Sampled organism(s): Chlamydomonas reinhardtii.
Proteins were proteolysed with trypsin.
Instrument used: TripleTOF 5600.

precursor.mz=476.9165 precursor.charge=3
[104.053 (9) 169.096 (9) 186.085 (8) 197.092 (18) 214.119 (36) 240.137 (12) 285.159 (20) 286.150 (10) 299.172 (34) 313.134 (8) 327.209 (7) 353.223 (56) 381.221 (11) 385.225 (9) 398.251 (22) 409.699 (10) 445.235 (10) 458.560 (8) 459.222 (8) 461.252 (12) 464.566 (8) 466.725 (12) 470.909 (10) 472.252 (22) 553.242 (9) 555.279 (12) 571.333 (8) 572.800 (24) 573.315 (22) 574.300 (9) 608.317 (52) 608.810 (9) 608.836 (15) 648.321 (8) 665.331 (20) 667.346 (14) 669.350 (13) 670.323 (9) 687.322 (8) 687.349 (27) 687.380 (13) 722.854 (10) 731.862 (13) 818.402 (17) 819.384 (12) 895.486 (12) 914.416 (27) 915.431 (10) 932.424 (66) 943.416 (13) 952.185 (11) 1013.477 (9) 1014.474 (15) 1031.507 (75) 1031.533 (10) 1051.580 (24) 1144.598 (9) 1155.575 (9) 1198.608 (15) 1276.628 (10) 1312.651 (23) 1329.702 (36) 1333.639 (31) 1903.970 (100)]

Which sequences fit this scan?
VNALVNMNTSHTK (prob. 99%)

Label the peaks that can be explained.
385.225 [y3], 472.252 [y4], 573.315 [y5], 687.349 [y6], 818.402 [y7], 409.699 [y7++], 932.424 [y8], 466.725 [y8++], 1031.507 [y9], 1144.598 [y10], 572.800 [y10++], 608.317 [y11++], 665.331 [y12++], 214.119 [b2], 285.159 [b3], 398.251 [b4], 669.350 [y6-H2O], 670.323 [y6-NH3], 914.416 [y8-H2O], 1013.477 [y9-H2O], 1014.474 [y9-NH3], 1198.608 [y11-NH3], 1312.651 [y12-NH3], 197.092 [b2-NH3], 381.221 [b4-NH3], 470.909 [precursor-H2O+++], 299.172 [int. NAL], 104.053 [Imm-M]

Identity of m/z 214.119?
You are looking at b2 at m/z 214.119, which corresponds to the first 2 residues (VN), charge 1+.

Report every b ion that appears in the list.
b2, b3 and b4.

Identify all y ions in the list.
y3, y4, y5, y6, y7, y8, y9, y10, y11 and y12.

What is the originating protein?
Clathrin light chain (CHLRE_03g155650v5, A8J7K1), residues 193 to 205.